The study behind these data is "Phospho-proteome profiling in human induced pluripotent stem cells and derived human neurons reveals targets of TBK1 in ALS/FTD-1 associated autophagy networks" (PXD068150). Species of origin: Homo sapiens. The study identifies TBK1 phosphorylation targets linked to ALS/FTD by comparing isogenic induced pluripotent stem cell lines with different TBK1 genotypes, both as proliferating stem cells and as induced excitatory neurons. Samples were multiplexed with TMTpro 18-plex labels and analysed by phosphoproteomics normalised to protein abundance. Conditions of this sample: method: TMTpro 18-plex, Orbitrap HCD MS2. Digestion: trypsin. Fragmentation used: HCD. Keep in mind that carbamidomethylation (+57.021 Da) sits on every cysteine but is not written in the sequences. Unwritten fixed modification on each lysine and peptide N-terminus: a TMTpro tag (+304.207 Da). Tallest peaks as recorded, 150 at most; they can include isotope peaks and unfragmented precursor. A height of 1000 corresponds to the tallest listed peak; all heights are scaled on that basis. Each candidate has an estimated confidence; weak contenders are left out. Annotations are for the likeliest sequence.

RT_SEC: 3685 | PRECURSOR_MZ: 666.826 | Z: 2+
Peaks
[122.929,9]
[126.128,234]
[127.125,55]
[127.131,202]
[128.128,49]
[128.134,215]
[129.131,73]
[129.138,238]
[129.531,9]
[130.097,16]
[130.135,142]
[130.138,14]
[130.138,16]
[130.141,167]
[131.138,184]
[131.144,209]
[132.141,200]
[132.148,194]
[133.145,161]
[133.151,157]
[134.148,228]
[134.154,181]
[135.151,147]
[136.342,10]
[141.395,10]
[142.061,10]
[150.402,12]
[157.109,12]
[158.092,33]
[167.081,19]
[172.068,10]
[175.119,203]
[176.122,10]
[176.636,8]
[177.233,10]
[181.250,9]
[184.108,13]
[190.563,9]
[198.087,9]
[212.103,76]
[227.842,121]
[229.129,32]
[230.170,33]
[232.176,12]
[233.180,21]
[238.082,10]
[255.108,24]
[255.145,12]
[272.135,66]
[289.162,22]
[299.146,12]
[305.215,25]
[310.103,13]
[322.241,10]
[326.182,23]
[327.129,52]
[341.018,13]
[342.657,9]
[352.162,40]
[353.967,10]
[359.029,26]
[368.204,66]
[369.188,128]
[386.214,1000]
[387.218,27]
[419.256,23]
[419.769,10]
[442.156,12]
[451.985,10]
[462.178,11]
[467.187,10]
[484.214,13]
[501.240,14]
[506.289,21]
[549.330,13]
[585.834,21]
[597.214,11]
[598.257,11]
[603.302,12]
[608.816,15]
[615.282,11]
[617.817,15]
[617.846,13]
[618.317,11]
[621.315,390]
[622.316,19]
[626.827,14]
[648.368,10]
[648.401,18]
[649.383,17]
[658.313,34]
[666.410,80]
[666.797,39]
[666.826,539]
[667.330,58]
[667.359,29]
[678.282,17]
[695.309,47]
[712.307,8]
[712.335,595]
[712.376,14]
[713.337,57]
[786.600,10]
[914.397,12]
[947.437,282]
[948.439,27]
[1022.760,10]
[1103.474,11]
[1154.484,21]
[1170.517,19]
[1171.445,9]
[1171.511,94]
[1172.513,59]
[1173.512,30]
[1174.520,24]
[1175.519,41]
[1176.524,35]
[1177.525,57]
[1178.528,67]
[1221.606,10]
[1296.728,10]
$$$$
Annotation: 126.128: reporter ion | 127.125: reporter ion | 127.131: reporter ion | 128.128: reporter ion | 128.134: reporter ion | 129.131: reporter ion | 129.138: reporter ion | 130.135: reporter ion | 130.138: reporter ion | 130.138: reporter ion | 130.141: reporter ion | 131.138: reporter ion | 131.144: reporter ion | 132.141: reporter ion | 132.148: reporter ion | 133.145: reporter ion | 133.151: reporter ion | 134.148: reporter ion | 134.154: reporter ion | 135.151: reporter ion | 157.109: y1-H2O+ | 158.092: y1-NH3+ | 175.119: y1+ | 176.122: y1+ iso1 | 184.108: int. PN-CO | 212.103: int. PN | 272.135: y2-NH3+ | 289.162: y2+ | 305.215: cleaved tag | 327.129: int. DPN | 368.204: y3-H2O+ | 369.188: y3-NH3+ | 386.214: y3+ | 387.218: y3+ iso1 | 419.256: b1+ | 442.156: int. DPND | 484.214: y4-NH3+ | 501.240: y4+ | 506.289: b2+ | 598.257: y5-NH3+ | 603.302: b3-H2O+ | 615.282: y5+ | 621.315: b3+ | 622.316: b3+ iso1 | 658.313: prec-NH3++ | 666.826: prec++ | 667.330: prec++ iso1 | 695.309: y6-NH3+ | 712.335: y6+ | 713.337: y6+ iso1 | 914.397: y8+ | 947.437: b6+ | 948.439: b6+ iso1
Proposed peptide: NSDPNDPNR
Probability: 99%
Calculated mass: 1331.6390 Da | Organism: Homo sapiens | Observed mass: 1331.637 Da